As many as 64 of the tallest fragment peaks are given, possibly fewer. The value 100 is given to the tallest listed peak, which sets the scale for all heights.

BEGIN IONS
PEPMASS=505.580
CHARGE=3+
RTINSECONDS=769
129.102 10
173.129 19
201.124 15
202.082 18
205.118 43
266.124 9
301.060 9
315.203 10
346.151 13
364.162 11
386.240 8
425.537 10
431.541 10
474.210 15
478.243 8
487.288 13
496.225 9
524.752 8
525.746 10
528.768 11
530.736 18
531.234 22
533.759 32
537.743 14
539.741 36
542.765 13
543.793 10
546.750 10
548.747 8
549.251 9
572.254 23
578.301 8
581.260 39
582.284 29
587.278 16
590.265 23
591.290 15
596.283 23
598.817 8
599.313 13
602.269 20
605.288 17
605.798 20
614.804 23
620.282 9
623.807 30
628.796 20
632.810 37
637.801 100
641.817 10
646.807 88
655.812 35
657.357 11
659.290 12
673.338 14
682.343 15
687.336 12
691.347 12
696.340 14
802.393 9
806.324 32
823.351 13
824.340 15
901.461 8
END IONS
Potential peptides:
* EPHQGAGM[+15.9949]KGSITVS, confident, 99%
Mods: oxidation on M8; Chemical formula: C62H103N19O23S; Monoisotopic mass: 1513.7195 Da; Share of listed intensity explained: 36%; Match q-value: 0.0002; From protein: Plastocyanin (LOC112295042, A9RDX6); Residues the ladder does not order: E1-H3, Q4-A6, G7-M8, K9-S11, V14-S15
Peak assignments: 205.118: y2 +VS | 364.162: b3 +EPH | 620.282: b6 +QGA | 824.340: b8 +GM[+15.9949] | 548.747: b11^2 +KGS | 605.288: b12^2 +I | 655.812: b13^2 +T | 346.151: b3-18 | 474.210: b4-18 | 531.234: b5-18 | 602.269: b6-18 | 659.290: b7-18 | 806.324: b8-18 | 496.225: b10-18^2 | 539.741: b11-18^2 | 596.283: b12-18^2 | 646.807: b13-18^2 | 696.340: b14-18^2 | 386.240: int KGSI | 549.251: b11^2+i

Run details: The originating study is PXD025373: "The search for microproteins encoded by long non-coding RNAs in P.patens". The sample was taken from Physcomitrium patens. The sample: material: gametophore; extract: endogenous peptides. Data were acquired on peptides that had not been treated with a protease. Spectra were recorded on Q Exactive HF using HCD fragmentation.